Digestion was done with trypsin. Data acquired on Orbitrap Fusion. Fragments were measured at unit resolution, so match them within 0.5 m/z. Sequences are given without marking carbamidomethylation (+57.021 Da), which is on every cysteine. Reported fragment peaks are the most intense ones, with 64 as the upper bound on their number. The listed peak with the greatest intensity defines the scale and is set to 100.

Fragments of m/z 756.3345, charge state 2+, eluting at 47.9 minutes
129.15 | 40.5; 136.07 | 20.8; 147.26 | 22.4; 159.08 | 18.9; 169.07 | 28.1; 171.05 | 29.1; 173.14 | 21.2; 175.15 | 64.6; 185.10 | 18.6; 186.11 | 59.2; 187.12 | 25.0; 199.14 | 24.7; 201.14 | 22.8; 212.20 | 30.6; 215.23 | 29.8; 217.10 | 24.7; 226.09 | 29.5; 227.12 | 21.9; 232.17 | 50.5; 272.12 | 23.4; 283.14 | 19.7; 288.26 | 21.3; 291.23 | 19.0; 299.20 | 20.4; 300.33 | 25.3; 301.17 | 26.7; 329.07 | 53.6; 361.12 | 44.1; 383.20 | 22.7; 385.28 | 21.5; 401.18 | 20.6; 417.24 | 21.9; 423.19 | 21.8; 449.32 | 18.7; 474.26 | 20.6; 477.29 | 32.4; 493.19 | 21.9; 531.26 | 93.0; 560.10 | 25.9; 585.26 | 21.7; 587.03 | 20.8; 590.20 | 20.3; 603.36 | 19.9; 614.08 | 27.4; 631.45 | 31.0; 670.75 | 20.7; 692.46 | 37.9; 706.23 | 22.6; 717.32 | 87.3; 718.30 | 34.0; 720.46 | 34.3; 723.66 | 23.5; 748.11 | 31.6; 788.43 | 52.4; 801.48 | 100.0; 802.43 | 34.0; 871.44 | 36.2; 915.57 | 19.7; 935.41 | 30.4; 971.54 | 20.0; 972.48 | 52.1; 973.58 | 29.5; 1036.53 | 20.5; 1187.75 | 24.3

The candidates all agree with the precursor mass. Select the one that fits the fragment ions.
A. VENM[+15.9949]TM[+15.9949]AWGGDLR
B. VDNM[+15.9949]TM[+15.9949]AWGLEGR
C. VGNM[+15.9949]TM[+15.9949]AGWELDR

It is B, VDNM[+15.9949]TM[+15.9949]AWGLEGR. Matched b and y ions by option: 3 for A, 11 for B and 2 for C.

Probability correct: 99%
What each peak is:
imm W	159.08
y1	175.15
y2	232.17
a3	301.17
b3	329.07
y3	361.12
y4	474.26
y5	531.26
b5-NH3	560.10
b6-H2O	706.23
y6	717.32
y6 isotope	718.30
precursor-NH3++	748.11
y7	788.43
y8	935.41
y9	1036.53